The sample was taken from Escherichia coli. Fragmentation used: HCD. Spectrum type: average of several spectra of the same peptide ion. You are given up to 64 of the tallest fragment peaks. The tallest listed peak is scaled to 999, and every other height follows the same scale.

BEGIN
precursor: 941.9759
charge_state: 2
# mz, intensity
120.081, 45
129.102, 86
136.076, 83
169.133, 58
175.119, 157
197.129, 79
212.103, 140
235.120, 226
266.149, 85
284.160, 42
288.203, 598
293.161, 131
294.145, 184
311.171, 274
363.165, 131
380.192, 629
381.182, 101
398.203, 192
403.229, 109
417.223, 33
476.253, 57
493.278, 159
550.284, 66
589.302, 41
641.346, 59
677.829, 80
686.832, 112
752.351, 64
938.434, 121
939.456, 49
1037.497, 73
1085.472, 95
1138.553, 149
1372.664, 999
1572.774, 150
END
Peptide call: NPVSIPHTVWYADDIR, 99%
Modifications: none
Formula: C86H127N23O25
Explained intensity: 87%
Bond coverage: 11 of 15
From protein: Bifunctional NAD(P)H-hydrate repair enzyme Nnr (nnr, P31806)
Protein positions: 9-24
Annotation: imm(Y) (136.076); internal PV-CO (169.133); y1 (175.119); internal PV (197.129); b2 (212.103); internal PH (235.120); internal PVS-H2O (266.149); internal PVS (284.160); y2 (288.203); b3-H2O (293.161); b3-NH3 (294.145); b3 (311.171); b4-H2O (380.192); b4 (398.203); y3 (403.229); b5-H2O (493.278); y11-H2O²⁺ (677.829); y11²⁺ (686.832); y6 (752.351); y7 (938.434); y8 (1037.497); y9 (1138.553); y11 (1372.664); y13 (1572.774)